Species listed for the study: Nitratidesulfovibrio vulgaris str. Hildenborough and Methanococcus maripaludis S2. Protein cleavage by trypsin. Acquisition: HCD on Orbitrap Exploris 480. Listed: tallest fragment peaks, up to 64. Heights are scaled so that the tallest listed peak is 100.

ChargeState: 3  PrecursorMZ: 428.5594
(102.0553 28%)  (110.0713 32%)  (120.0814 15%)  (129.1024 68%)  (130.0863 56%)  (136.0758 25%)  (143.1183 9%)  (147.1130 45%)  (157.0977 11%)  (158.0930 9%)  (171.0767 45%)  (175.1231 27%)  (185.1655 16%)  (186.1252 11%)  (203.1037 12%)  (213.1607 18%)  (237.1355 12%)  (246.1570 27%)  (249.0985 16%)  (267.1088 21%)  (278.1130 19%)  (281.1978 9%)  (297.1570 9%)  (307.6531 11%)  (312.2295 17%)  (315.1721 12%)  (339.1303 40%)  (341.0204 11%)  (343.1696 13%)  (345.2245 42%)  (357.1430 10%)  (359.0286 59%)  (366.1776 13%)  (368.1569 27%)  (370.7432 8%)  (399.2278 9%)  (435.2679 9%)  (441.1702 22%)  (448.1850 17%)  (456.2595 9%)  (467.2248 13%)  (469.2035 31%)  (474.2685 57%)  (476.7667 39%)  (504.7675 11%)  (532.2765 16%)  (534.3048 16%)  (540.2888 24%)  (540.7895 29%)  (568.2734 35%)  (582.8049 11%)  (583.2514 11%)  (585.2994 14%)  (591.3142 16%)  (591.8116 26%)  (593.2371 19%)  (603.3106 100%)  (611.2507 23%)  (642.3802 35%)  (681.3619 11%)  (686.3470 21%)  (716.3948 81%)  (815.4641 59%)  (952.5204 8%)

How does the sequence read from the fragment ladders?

Precursor: m/z 428.5594; charge: 3+; neutral mass: 1282.656 Da.

The y ions, taken from the C-terminus, build up from water plus a proton (19.018):
y2 246.1570: +227.1392 = possibly A + R, or L/I + N, or Q + V (order not shown)
y3 345.2245: +99.0675 = V
y4 474.2685: +129.0440 = E
y5 603.3106: +129.0421 = E
y6 716.3948: +113.0842 = L/I
y7 815.4641: +99.0693 = V
y8 952.5204: +137.0563 = H
From the last y ion up to MH+: 331.14 = a gap, left open

b ions: N-terminus first, starting mass one proton (1.007):
b2 203.1037: +202.0964 = possibly A + M, or C + V, or T + T (order not shown)
b4 469.2035: +266.0998 = possibly E + H (order not shown)
b5 568.2734: +99.0699 = V
b6 681.3619: +113.0885 = L/I

Joining the ladders at b 203.1037 and y 952.5204: 129.05 = E

Partial sequence: [202.0964 Da]EHVLEEV[227.1392 Da]. Read L as L or I.

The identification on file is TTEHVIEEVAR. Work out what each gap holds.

The gap of 202.0964 is TT, calculated 202.095.
The gap of 227.1392 is AR, calculated 227.138.
The peptide's calculated mass is 1282.652 Da.

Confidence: 0.99
Fragment ions:
| m/z | ion |
|---|---|
| 246.1570 | y2 |
| 345.2245 | y3 |
| 474.2685 | y4 |
| 603.3106 | y5 |
| 716.3948 | y6 |
| 815.4641 | y7 |
| 952.5204 | y8 |
| 476.7667 | y8 2+ |
| 591.8116 | y10 2+ |
| 203.1037 | b2 |
| 469.2035 | b4 |
| 568.2734 | b5 |
| 681.3619 | b6 |
| 158.0930 | y1-NH3 |
| 456.2595 | y4-H2O |
| 585.2994 | y5-H2O |
| 399.2278 | y7-H2O 2+ |
| 532.2765 | y9-H2O 2+ |
| 582.8049 | y10-H2O 2+ |
| 366.1776 | internal EHV |
| 368.1569 | internal TEH |
| 467.2248 | internal TEHV |
| 102.0553 | immonium E |
| 110.0713 | immonium H |